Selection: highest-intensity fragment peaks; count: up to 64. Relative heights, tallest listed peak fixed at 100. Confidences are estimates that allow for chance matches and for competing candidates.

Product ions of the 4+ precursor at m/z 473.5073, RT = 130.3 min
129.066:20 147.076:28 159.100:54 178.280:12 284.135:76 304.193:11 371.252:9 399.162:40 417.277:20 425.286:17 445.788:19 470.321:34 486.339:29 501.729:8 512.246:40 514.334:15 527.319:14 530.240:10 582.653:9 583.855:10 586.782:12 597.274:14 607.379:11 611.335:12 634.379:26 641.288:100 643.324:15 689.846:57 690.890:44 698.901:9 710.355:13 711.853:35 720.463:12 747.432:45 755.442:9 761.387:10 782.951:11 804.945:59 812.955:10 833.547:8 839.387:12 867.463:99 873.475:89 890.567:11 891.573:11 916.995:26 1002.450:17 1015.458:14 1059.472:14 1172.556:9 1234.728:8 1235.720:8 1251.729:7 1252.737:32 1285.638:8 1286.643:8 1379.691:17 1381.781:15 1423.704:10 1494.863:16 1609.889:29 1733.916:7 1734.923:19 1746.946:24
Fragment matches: 486.339 [y4], 159.100 [z1], 371.252 [z3], 470.321 [z4], 607.379 [z5], 304.193 [z5++], 720.463 [z6], 833.547 [z7], 417.277 [z7++], 890.567 [z8], 445.788 [z8++], 527.319 [z9++], 1251.729 [z11], 690.890 [z12++], 747.432 [z13++], 804.945 [z14++], 873.475 [z15++], 582.653 [z15+++], 147.076 [c1], 284.135 [c2], 399.162 [c3], 512.246 [c4], 641.288 [c5], 839.387 [c7], 1002.450 [c8], 501.729 [c8++], 1059.472 [c9], 530.240 [c9++], 1172.556 [c10], 586.782 [c10++], 1285.638 [c11], 643.324 [c11++], 711.853 [c12++], 761.387 [c13++], 1733.916 [c15], 867.463 [c15++], 891.573 [z8+H], 1252.737 [z11+H], 1381.781 [z12+H], 1494.863 [z13+H], 1609.889 [z14+H], 1746.946 [z15+H], 1286.643 [c11 iso1]
Candidate: EHDIETPYGLLHVVIR
Match confidence: 99%
Not ruled out: n/a
PTMs: none; Monoisotopic mass: 1889.9999 Da; Explained intensity: 77%; Cleavages seen: 13 of 15; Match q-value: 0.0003; Measured neutral mass: 1890.000 Da

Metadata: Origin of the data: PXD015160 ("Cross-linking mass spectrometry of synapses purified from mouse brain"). Material from Mus musculus was analysed. Sample details: material: hippocampal synaptosomes; treatment: DSSO cross-linking. For digestion, trypsin was used. MS2 spectra: ETD, acquired on LTQ Orbitrap.